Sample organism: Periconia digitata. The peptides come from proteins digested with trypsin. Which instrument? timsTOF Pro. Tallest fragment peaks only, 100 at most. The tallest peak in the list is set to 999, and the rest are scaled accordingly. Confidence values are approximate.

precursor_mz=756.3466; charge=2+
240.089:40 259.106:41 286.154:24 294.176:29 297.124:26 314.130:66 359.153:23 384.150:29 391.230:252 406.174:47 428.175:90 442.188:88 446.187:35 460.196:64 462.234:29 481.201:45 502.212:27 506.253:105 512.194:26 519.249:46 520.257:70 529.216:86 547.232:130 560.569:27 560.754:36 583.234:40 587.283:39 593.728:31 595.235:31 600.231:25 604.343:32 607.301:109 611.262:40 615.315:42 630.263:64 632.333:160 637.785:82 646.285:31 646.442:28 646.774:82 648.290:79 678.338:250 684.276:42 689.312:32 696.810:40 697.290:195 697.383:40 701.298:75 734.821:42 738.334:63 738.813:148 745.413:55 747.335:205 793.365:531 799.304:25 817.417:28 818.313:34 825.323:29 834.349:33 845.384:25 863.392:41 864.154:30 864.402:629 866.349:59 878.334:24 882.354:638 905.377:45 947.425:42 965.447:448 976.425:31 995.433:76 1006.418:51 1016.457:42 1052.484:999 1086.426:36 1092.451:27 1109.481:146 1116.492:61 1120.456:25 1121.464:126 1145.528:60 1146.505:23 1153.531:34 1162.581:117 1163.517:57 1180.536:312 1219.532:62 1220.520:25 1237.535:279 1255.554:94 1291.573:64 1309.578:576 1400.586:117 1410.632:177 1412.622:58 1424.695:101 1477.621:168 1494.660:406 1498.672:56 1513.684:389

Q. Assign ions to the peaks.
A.
ion	m/z
y_2	294.176
y_3	391.230
y_4	506.253
y_5	607.301
y_6	678.338
y_7	793.365
y_8	864.402
y_9	965.447
y_10	1052.484
y_11	1180.536
y_12	1309.578
y_13	1410.632
b_4	460.196
b_5	547.232
b_8	834.349
b_9	905.377
b_10	1006.418
b_11	1121.464
y_9-H2O	947.425
y_11-NH3	1163.517
y_12-H2O	1291.573
y_12-H2O++	646.285
y_12-NH3++	646.774
y_13-H2O++	696.810
y_13-NH3++	697.290
b_3-H2O	314.130
b_4-H2O	442.188
b_5-H2O	529.216
b_6-H2O	630.263
b_7-H2O	701.298
precursor-H2O++	747.335
internal TEQ	359.153
internal TEQS	446.187

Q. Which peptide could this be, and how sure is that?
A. TTEQSTADATDPFK (confidence 99%)
Another precursor seems to contribute: IYQNLGQDYDER (2+), giving b_4 519.249, b_5 632.333, b_7 817.417, y_7 882.354, y_8 995.433, y_9 1109.481, y_10 1237.535, y_11 1400.586